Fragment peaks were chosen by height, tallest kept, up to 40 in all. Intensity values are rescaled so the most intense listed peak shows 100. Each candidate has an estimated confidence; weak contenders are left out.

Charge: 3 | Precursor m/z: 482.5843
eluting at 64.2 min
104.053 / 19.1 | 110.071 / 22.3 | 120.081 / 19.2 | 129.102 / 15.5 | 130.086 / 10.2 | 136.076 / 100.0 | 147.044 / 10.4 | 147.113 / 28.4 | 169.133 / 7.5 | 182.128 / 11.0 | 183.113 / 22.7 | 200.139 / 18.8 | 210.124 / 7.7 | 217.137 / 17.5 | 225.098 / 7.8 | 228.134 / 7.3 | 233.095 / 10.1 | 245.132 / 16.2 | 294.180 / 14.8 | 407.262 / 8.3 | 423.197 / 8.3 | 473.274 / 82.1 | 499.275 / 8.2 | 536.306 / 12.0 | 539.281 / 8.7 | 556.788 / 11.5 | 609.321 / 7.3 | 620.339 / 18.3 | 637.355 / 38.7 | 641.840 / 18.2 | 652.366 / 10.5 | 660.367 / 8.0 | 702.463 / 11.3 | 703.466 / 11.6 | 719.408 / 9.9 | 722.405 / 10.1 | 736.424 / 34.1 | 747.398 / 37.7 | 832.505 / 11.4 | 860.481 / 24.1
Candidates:
* YGIN[Deamidated]HISTGDVLR	near certain, 98%
Modifications: deamidation on N4 | Theoretical neutral mass: 1444.7310 Da | Precursor error: +0.0 ppm | Explained intensity: 31% | Bond coverage: 6 of 12 | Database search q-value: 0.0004 | Neutral mass: 1444.731 Da | Residues the ladder does not order: G2-I3, T8-R13
Annotated peaks: imm Y 136.076; y7 747.398; y8 860.481; imm H 110.071; y12²⁺ 641.840; y10²⁺ 556.788; internal-GIN[Deamidated]H 423.197; y9²⁺ 499.275; y6 660.367

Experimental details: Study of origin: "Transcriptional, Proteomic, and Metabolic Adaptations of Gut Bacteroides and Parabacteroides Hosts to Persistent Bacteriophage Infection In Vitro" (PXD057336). The proteins had been digested by trypsin. Data were collected with HCD fragmentation on Orbitrap Exploris 480.